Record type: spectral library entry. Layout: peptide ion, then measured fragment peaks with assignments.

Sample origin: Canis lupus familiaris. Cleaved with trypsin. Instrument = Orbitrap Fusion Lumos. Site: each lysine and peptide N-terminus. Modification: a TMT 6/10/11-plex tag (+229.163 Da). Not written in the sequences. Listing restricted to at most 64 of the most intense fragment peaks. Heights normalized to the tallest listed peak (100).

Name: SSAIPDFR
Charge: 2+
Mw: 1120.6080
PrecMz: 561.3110
m_z: [103.039,110.071,112.087,120.081,157.108,158.092,173.149,175.119,186.152,190.097,213.087,230.170,248.181,259.196,262.154,272.192,287.150,289.207,293.160,305.161,309.199,317.203,322.187,345.198,360.157,376.239,376.276,377.182,404.235,420.188,444.244,447.277,457.261,474.238,475.272,479.258,493.292,499.231,517.241,534.267,552.307,588.356,656.379,657.500,692.385,728.452,777.462,782.426,800.435,805.421,834.456,892.455,949.476,963.495,966.500]
height: [1,2,1,6,1,4,2,16,2,6,5,24,2,2,1,2,2,2,1,10,1,4,100,2,1,1,3,2,7,2,2,6,3,1,39,1,1,2,6,3,2,33,2,1,2,1,1,1,37,2,2,4,2,3,7]
ion: [null,null,"R-NH3 immonium","F immonium","y1-H2O","y1-NH3",null,"y1",null,null,"int PD","cleaved tag",null,null,null,null,null,"a1",null,"y2-NH3",null,"b1","y2",null,"int PDF","a2",null,null,"b2","y3-NH3",null,"a3","b3-H2O",null,"b3",null,null,null,"y4-NH3","y4","precursor-H2O^2+","b4",null,null,null,null,null,"b6-H2O","b6","y7",null,null,null,null,null]
Estimated probability: 99%

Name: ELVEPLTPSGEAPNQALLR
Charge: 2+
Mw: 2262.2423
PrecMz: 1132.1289
m_z: [105.799,114.735,115.173,120.763,139.447,175.119,178.284,183.148,185.139,212.103,224.290,230.170,257.340,331.218,359.212,444.301,472.297,524.280,543.371,571.365,672.413,676.382,700.408,797.461,811.477,845.510,882.529,910.544,1009.197,1011.597,1252.666,1310.685,1354.722,1520.811,1563.851,1564.853,1675.894,1692.898]
height: [5,6,7,6,8,18,9,9,8,11,9,43,9,35,100,33,93,16,22,56,26,9,97,15,13,10,24,12,11,12,53,12,14,11,49,100,11,24]
ion: [null,null,null,null,null,"y1",null,null,null,"int PN",null,"cleaved tag",null,"a1","b1","a2","b2","int PNQAL","a3","b3","a4",null,"b4","b5","y7",null,null,"b6",null,"b7","y12",null,null,null,"y15",null,null,"y16"]
Estimated probability: 99%

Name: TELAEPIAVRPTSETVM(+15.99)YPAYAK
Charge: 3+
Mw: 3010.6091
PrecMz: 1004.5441
m_z: [109.147,112.846,118.426,119.130,136.075,152.250,173.150,173.205,192.739,213.247,222.158,230.170,319.159,328.320,331.218,376.276,432.265,447.313,460.259,521.292,526.867,533.990,573.344,592.331,610.376,644.381,656.883,669.266,759.055,773.425,778.467,819.480,862.477,890.996,899.000,913.003,915.826,941.531,948.533,962.533,968.536,977.206,999.537,1036.054,1054.600,1058.577,1085.579,1120.122,1153.670,1188.152,1244.686,1292.742,1359.735,1395.737,2175.202,2792.506,2947.621]
height: [2,3,3,3,4,3,5,4,4,4,4,32,4,4,8,14,6,11,20,8,4,4,12,11,13,12,5,4,5,25,31,7,6,6,6,7,4,9,30,5,13,14,9,7,9,10,7,6,8,7,8,6,7,7,17,16,100]
ion: [null,null,null,null,"Y immonium",null,null,null,null,null,null,"cleaved tag",null,null,"b1","y1","a2","y2","b2",null,null,null,"b3",null,"y3","b4",null,null,null,"b5","y5",null,"b14^2+",null,null,"b15^2+",null,"y6",null,"b16^2+",null,null,null,"b17^2+","b8",null,null,null,"b9",null,null,"b10-NH3",null,null,"y18-CH4SO",null,null]
Estimated probability: 99%

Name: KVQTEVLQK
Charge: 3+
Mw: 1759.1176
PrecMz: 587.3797
m_z: [110.071,173.150,175.119,225.105,230.170,248.181,252.134,280.220,282.433,294.217,305.020,329.754,343.752,376.275,393.784,407.280,407.781,429.301,457.264,457.297,474.258,487.307,491.301,500.306,504.334,548.324,553.196,560.302,565.642,565.974,570.380,571.860,572.361,581.376,581.707,617.419,620.013,685.383,692.932,716.487,733.290,756.389,765.989,781.493,801.499,802.932,828.492,845.529,887.604,897.454,946.577,1015.577,1016.651,1019.605,1044.646,1115.718,1143.714,1256.799,1434.860,1445.898,1449.887,1586.989,1596.591,1602.997]
height: [20,9,8,6,75,12,6,9,5,7,8,14,14,55,14,7,21,19,5,50,11,9,11,5,29,43,20,16,7,24,51,8,50,8,21,36,6,44,12,20,6,10,7,6,7,7,7,12,10,11,12,7,24,7,100,10,16,37,6,6,9,7,5,38]
ion: [null,null,null,null,"cleaved tag",null,null,null,null,"b1^2+",null,null,"b2^2+","y1",null,null,"b3^2+",null,null,null,null,"y2-NH3",null,null,"y2",null,null,null,null,null,null,null,"b6^2+","precursor-H2O^3+","precursor-NH3^3+","y3",null,null,"b8^2+","y4",null,null,null,null,null,null,null,"y5",null,null,"y6",null,"a5",null,"b5","a6","b6","b7",null,null,null,null,null,null]
Estimated probability: 99%

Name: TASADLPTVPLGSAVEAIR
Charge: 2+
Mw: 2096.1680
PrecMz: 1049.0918
m_z: [173.149,175.119,199.107,199.117,211.144,230.170,280.166,303.223,331.218,337.188,359.240,374.261,402.255,408.225,408.257,426.234,461.292,489.287,507.292,525.305,532.330,542.313,560.325,578.332,603.366,608.470,654.344,657.345,658.384,675.352,675.421,725.383,760.444,788.436,802.441,818.411,838.470,885.493,958.545,968.524,986.537,995.554,1012.581,1022.557,1027.085,1040.084,1057.616,1067.598,1085.606,1111.647,1212.689,1278.089,1292.734,1309.748,1378.820,1422.833,1429.360,1537.860,1608.896,1695.928,1766.964,1868.018,1939.051,1942.061]
height: [4,11,3,2,3,17,3,5,17,2,10,7,13,4,2,4,4,17,2,4,5,3,6,4,6,3,3,4,3,100,2,5,6,35,6,3,3,6,3,7,13,5,44,3,3,9,6,8,11,6,7,3,3,71,3,54,3,8,8,11,6,5,3,7]
ion: [null,"y1","int PT",null,"int LP","cleaved tag",null,"a1","b1",null,"y3","a2","b2",null,null,"int PLGSA","a3","b3",null,"int PLGSAV","a4","b4-H2O","b4",null,null,null,null,"b5-H2O","y6","b5",null,null,"a6","b6","y8",null,null,"b7","a8","b8-H2O","b8","y10-NH3","y10",null,null,"precursor-H2O^2+","a9","b9-H2O","b9","y11","y12",null,null,"y13",null,"y14",null,"y15","y16","y17","y18",null,null,null]
Estimated probability: 99%